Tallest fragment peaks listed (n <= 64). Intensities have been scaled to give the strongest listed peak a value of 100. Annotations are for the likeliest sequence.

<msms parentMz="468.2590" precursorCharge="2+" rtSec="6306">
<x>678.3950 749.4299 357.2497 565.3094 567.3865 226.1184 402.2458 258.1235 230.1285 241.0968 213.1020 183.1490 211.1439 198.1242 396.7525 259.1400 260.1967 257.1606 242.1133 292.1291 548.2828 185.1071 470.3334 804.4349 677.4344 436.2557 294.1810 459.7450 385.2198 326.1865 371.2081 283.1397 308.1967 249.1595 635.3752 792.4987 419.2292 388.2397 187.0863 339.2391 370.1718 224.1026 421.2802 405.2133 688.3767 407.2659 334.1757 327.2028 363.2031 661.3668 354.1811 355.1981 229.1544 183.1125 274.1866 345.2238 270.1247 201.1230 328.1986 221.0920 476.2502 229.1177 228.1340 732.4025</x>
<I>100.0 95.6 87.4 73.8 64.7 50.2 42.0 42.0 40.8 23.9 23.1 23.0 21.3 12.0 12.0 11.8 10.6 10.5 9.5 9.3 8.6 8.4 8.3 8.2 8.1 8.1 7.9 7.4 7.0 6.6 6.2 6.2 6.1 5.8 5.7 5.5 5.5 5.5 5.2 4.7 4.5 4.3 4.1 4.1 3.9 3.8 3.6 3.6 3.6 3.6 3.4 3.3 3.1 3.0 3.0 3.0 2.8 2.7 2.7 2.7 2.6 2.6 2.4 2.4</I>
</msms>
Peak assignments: 221.0920 YG internal, 228.1340 GAV internal, 230.1285 a(2), 257.1606 y(2)-NH3, 258.1235 b(2), 274.1866 y(2), 292.1291 YGA internal, 328.1986 y(3)-NH3, 334.1757 LYG internal, 345.2238 y(3), 371.2081 b(3), 385.2198 y(4)-NH3, 402.2458 y(4), 405.2133 ALYG internal, 459.7450 p-NH3^2+, 548.2828 y(5)-NH3, 565.3094 y(5), 661.3668 y(6)-NH3, 678.3950 y(6), 732.4025 y(7)-NH3, 749.4299 y(7)
Possible peptides:
1) WALYGAVR	very strong
PTMs: none
Monoisotopic mass: 934.5025 Da
Mass error: +1.0 ppm
Explained intensity: 48%
Order not fixed by the main ion series: V7-R8

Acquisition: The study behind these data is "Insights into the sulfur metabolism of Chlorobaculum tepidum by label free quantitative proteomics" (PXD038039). Sample source (organism): Chlorobaculum tepidum TLS. Digestion protease: trypsin. Fragmentation was done with HCD.